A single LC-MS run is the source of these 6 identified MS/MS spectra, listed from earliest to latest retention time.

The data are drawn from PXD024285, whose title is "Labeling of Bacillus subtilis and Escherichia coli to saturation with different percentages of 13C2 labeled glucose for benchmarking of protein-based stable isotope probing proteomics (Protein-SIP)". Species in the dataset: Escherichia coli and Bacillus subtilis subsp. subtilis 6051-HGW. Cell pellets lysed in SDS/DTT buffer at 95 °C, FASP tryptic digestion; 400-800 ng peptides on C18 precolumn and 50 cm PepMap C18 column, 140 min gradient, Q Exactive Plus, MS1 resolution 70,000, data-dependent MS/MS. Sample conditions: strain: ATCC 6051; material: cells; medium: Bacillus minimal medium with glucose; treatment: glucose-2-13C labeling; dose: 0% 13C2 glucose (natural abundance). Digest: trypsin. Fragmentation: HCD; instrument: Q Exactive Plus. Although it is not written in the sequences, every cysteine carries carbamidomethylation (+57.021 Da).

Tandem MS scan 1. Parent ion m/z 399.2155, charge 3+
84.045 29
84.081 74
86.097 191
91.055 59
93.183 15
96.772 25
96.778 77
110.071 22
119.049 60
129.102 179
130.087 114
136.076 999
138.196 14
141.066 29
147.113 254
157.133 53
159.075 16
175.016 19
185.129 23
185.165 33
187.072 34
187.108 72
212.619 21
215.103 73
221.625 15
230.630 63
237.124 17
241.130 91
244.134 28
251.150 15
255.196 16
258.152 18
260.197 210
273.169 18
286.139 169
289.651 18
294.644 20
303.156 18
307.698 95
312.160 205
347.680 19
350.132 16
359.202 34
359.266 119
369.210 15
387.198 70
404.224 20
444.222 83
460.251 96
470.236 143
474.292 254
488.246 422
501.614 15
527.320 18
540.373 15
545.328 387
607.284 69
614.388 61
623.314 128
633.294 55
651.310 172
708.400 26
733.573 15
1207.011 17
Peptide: TRETYADVIK [very strong, 99%]
Ion assignments: 84.045 immonium E-H2O | 84.081 immonium K-NH3 | 86.097 immonium L/I | 129.102 y1-H2O | 130.087 y1-NH3 | 136.076 immonium Y | 147.113 y1 | 159.075 int. AD-CO | 187.072 int. AD | 187.108 int. DV-CO | 215.103 int. DV | 241.130 b2-NH3 | 258.152 b2 | 260.197 y2 | 273.169 y5++ | 286.139 int. ADV | 350.132 int. YAD | 359.202 a3 | 359.266 y3 | 387.198 b3 | 460.251 a4 | 470.236 b4-H2O | 474.292 y4 | 488.246 b4 | 527.320 y5-H2O | 545.328 y5 | 623.314 a5 | 633.294 b5-H2O | 651.310 b5

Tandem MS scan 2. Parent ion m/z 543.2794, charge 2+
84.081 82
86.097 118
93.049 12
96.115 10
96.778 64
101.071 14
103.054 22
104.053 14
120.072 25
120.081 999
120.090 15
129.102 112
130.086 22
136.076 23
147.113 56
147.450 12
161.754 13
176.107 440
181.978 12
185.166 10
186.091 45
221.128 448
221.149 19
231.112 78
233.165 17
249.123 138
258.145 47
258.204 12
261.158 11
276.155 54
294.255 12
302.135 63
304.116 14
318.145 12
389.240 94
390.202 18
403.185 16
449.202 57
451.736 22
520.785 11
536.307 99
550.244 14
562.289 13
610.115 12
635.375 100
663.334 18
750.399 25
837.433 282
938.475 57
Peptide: FTSDVFLEK [very strong, 99%]
Ion assignments: 84.081 immonium K-NH3 | 86.097 immonium L/I | 120.081 immonium F | 129.102 y1-H2O | 130.086 y1-NH3 | 147.113 y1 | 221.128 a2 | 231.112 b2-H2O | 233.165 int. FL-CO | 249.123 b2 | 258.145 y2-H2O | 261.158 int. FL | 276.155 y2 | 302.135 int. SDV | 318.145 b3-H2O | 389.240 y3 | 390.202 int. FLE | 403.185 int. TSDV | 449.202 int. SDVF | 536.307 y4 | 550.244 b5 | 635.375 y5 | 750.399 y6 | 837.433 y7 | 938.475 y8

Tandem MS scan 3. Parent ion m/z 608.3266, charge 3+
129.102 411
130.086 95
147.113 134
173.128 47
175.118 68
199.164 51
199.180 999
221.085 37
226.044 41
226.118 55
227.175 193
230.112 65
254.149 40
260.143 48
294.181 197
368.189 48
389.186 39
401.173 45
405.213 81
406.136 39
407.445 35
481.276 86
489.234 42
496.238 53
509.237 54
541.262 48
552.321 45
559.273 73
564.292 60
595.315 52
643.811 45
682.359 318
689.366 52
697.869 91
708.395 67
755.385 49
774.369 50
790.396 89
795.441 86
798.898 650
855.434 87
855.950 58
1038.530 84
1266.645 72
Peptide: IISDKDLNEIMKEFK [very strong, 99%]
Ion assignments: 129.102 y1-H2O | 130.086 y1-NH3 | 147.113 y1 | 199.180 a2 | 227.175 b2 | 260.143 int. MK | 294.181 y2 | 389.186 int. MKE | 405.213 y3-H2O | 682.359 y5 | 697.869 y11++ | 755.385 y12++ | 795.441 y6 | 798.898 y13++ | 855.434 y14++ | 1038.530 y8 | 1266.645 y10

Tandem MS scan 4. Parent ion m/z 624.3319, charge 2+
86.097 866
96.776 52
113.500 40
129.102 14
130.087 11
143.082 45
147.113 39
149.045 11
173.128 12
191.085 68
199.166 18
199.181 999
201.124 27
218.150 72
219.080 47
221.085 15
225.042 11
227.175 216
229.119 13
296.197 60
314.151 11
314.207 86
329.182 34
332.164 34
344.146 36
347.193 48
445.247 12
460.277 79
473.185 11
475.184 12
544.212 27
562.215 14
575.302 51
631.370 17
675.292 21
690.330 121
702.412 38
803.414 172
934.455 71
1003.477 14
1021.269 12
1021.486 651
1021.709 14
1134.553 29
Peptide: LISMLDDLEAK [very strong, 99%]
Ion assignments: 86.097 immonium L/I | 129.102 y1-H2O | 130.087 y1-NH3 | 147.113 y1 | 191.085 int. SM-CO | 199.181 a2 | 201.124 y2-NH3 | 218.150 y2 | 219.080 int. SM | 227.175 b2 | 229.119 int. LD | 296.197 b3-H2O | 314.151 int. ISM-H2O | 314.207 b3 | 329.182 y3-H2O | 332.164 int. ISM | 344.146 int. LDD | 347.193 y3 | 445.247 b4 | 460.277 y4 | 473.185 int. DDLE | 475.184 int. MLDD | 575.302 y5 | 690.330 y6 | 803.414 y7 | 934.455 y8 | 1003.477 y9-H2O | 1021.486 y9

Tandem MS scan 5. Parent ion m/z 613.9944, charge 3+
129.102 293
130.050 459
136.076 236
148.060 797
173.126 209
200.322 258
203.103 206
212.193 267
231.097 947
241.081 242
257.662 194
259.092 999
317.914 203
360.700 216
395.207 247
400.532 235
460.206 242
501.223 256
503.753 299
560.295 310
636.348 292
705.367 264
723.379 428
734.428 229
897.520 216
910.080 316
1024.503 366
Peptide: AVSHVAASVDSLVILTEE [strong, 90%]
Ion assignments: 130.050 y1-H2O | 148.060 y1 | 203.103 int. TE-CO | 231.097 int. TE | 259.092 y2-H2O | 395.207 b4 | 503.753 b11-H2O++ | 560.295 b12-H2O++ | 636.348 b7 | 705.367 b8-H2O | 723.379 b8 | 1024.503 b11

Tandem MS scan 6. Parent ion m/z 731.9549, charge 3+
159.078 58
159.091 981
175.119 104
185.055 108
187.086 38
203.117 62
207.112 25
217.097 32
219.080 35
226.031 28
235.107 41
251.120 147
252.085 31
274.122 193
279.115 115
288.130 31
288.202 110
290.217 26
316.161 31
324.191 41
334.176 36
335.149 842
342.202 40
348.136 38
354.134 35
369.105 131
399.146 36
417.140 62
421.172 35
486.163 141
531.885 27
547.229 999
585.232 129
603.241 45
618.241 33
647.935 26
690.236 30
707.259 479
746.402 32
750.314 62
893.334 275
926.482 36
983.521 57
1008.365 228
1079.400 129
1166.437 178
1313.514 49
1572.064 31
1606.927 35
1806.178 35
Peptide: DDWSVFMFSADWCPDCR [very strong, 99%]
Ion assignments: 159.078 int. SA | 159.091 immonium W | 175.119 y1 | 207.112 int. FS-CO | 217.097 int. FS-H2O | 235.107 int. FS | 251.120 int. FM-CO | 274.122 y4++ | 279.115 int. FM | 334.176 int. SVF | 335.149 y2 | 354.134 y5++ | 417.140 b3 | 421.172 int. FSAD | 486.163 b4-H2O | 547.229 y4 | 585.232 b5-H2O | 603.241 b5 | 690.236 y5-NH3 | 707.259 y5 | 750.314 b6 | 893.334 y6 | 1008.365 y7 | 1079.400 y8 | 1166.437 y9 | 1313.514 y10